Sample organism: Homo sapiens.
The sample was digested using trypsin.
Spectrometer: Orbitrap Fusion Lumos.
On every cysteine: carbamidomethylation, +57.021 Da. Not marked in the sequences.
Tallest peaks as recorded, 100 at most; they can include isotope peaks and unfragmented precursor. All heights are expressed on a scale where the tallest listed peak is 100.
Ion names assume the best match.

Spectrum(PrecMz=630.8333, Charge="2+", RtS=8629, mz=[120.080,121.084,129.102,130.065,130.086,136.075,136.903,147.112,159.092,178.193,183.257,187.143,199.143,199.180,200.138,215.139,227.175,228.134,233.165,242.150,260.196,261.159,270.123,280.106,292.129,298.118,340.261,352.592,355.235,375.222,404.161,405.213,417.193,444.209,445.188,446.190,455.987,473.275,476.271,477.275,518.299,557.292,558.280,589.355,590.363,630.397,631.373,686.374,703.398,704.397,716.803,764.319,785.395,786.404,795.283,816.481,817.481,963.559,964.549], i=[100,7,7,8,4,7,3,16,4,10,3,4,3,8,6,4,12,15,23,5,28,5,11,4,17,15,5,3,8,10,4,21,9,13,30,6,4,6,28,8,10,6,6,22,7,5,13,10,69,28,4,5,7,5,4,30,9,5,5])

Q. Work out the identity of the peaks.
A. 147.112 [y(1)], 260.196 [y(2)], 375.222 [y(3)], 476.271 [y(4)], 589.355 [y(5)], 703.398 [y(6)], 816.481 [y(7)], 963.559 [y(8)], 298.118 [b(2)], 445.188 [b(3)], 785.395 [b(6)], 129.102 [y(1)-H2O], 130.086 [y(1)-NH3], 686.374 [y(6)-NH3], 473.275 [y(8)-H2O^2+], 280.106 [b(2)-H2O], 270.123 [a(2)], 417.193 [a(3)], 187.143 [internal IT-CO], 200.138 [internal IN-CO], 215.139 [internal IT], 228.134 [internal IN], 233.165 [internal FI-CO], 261.159 [internal FI], 444.209 [internal NITD], 120.080 [imm. F], 159.092 [imm. W], 121.084 [imm. F 13C], 446.190 [b(3) 13C], 477.275 [y(4) 13C], 590.363 [y(5) 13C], 704.397 [y(6) 13C], 786.404 [b(6) 13C], 817.481 [y(7) 13C]

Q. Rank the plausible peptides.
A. [Gln->pyro-Glu]-QWFINITDIK
P(correct): 99%

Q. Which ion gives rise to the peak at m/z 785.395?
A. Identity of m/z 785.395: b(6) - the first 6 residues (QWFINI), charge 1+.

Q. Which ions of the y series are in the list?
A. y1, y2, y3, y4, y5, y6, y7 and y8.

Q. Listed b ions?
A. b2, b3 and b6.